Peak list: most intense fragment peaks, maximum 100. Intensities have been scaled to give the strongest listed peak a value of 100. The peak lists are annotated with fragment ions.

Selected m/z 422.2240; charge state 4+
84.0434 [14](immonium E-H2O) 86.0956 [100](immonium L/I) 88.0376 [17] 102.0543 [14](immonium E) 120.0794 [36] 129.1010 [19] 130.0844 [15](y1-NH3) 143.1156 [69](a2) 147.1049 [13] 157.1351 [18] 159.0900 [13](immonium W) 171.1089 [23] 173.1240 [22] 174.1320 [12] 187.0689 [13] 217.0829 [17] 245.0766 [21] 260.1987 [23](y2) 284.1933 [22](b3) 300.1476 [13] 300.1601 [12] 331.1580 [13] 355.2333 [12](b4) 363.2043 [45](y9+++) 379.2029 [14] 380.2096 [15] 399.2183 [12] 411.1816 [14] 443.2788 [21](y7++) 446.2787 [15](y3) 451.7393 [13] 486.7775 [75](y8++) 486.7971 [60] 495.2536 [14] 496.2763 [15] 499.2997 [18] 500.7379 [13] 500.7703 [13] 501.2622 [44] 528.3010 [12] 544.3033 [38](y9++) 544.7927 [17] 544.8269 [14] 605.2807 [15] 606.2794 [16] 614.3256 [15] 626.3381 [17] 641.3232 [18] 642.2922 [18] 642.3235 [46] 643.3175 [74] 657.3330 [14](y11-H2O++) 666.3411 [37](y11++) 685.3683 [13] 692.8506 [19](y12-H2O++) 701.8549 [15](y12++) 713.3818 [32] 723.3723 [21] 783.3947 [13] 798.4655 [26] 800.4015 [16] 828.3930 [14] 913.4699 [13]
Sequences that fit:
  GILADEDSSRPVWLK (90%)
Precursor error: -6.8 ppm; Intensity explained: 38%; Backbone bonds with an ion: 7 of 14

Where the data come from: Organism of origin: Homo sapiens. Sample details: strain: 414C2 induced pluripotent stem cell line; material: cells. Proteins were cut into peptides with trypsin. Which instrument? TripleTOF 5600.